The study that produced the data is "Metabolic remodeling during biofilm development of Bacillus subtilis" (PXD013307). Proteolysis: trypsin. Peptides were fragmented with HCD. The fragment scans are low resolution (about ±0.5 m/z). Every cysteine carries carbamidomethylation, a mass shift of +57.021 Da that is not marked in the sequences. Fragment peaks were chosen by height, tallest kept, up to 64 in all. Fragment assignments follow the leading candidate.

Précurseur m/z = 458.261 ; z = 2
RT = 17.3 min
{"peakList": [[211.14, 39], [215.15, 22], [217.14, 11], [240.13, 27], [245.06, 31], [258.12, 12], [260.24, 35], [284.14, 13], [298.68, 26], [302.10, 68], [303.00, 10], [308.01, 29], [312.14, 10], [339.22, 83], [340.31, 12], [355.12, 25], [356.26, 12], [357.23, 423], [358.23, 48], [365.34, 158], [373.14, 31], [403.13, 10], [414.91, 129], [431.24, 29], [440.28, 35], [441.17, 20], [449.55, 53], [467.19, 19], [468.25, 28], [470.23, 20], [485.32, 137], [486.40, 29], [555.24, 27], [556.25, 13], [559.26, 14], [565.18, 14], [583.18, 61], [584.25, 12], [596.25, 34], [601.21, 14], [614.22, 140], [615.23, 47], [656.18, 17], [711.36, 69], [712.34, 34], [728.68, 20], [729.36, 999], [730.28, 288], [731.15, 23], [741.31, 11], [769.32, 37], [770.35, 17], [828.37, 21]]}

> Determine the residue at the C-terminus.
K (lysine).

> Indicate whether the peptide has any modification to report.
No, nothing to report.

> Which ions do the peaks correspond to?
y2 (260.24); y3 (357.23); y4 (485.32); y5 (614.22); y6 (729.36); y6^2 (365.34); y7 (828.37); y7^2 (414.91); b3 (302.10); b4 (431.24); b5 (559.26); b7 (769.32); y3-18 (339.22); y4-17 (468.25); y6-18 (711.36); y3 M+1 (358.23); y4 M+1 (486.40); y5 M+1 (615.23); y6 M+1 (730.28); b7 M+1 (770.35)

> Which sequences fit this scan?
SVDEKPIK (99%)

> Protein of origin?
Glycine betaine transport ATP-binding protein OpuAA (opuAA, P46920), residues 2 to 9.